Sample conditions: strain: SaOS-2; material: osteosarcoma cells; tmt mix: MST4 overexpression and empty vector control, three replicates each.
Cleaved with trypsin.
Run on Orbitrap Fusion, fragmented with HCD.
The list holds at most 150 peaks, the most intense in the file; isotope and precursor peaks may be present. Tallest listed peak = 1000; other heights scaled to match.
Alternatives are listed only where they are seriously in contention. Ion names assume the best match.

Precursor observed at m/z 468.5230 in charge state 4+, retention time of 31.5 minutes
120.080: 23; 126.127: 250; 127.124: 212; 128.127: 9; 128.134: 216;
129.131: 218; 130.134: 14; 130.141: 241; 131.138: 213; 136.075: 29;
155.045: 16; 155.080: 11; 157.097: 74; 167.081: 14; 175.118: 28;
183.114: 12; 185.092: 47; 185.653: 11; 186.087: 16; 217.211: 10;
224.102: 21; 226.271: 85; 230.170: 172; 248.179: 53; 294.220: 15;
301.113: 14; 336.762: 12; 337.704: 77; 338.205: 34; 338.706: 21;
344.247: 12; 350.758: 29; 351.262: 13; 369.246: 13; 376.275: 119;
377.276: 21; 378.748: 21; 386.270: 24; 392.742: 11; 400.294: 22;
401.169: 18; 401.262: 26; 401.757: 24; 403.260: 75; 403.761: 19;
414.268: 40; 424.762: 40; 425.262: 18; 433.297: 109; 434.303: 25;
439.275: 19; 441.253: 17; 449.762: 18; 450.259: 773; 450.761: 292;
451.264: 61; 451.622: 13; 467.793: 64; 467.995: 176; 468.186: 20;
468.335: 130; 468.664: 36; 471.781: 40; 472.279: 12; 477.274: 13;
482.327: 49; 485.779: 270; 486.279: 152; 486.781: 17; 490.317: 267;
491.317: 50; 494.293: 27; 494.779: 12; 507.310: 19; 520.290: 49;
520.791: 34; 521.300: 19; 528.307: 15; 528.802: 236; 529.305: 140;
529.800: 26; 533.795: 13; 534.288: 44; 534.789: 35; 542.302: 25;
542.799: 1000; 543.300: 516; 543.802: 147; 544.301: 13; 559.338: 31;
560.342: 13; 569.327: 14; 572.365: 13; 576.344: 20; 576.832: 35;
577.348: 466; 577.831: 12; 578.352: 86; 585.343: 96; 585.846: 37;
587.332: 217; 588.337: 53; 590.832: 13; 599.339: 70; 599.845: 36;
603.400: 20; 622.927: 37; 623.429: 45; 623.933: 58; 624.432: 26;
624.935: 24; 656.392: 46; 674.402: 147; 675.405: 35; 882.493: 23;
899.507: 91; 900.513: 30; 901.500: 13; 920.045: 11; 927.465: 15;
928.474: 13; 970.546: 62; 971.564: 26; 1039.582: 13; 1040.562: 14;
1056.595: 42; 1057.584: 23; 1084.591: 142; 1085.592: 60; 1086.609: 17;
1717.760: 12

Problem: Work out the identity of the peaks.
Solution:
y1 +K(tmt) 376.28
y2 +G 433.30
y3 +G 490.32
y4 +S 577.35
y5 +P 674.40
y5(2+) 337.70
b1 +(tmt)-R 386.27
b5(2+) 392.74
b6 +D 899.51
b6(2+) 450.26
b7 +A 970.55
b7(2+) 485.78
b8 +N 1084.59
b8(2+) 542.80
b9(2+) +L 599.34
y4-H2O 559.34
y5-H2O 656.39
b2-NH3 482.33
b6-NH3 882.49
b6-H2O(2+) 441.25
b8-H2O(2+) 533.80
b8-NH3(2+) 534.29
b9-NH3(2+) 590.83
a8 1056.60
internal PS-CO 157.10
internal PS-H2O 167.08
internal PS 185.09
internal AN 186.09
internal DAN 301.11
internal PSTD 401.17
cleaved tag 230.17
reporter ion 126.13
reporter ion 127.12
reporter ion 128.13
reporter ion 128.13
reporter ion 129.13
reporter ion 130.13
reporter ion 130.14
reporter ion 131.14
y5(2+)+i 338.21
y5(2+)+2i 338.71
y1+i 377.28
y2+i 434.30
b6(2+)+i 450.76
b6(2+)+2i 451.26
b7(2+)+i 486.28
b7(2+)+2i 486.78
y3+i 491.32
b8-NH3(2+)+i 534.79
b8(2+)+i 543.30
b8(2+)+2i 543.80
b8(2+)+3i 544.30
y4-H2O+i 560.34
y4+i 578.35
b9(2+)+i 599.85
y5+i 675.41
b6+i 900.51
b8+i 1085.59

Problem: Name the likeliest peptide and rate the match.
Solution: (tmt)-RIPSTDANLPSGGK(tmt)
Posterior probability: 99%

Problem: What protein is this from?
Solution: Ras-related protein Rab-22A (RAB22A, Q9UL26), residues 165 to 178.

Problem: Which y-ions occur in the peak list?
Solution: y1, y2, y3, y4 and y5.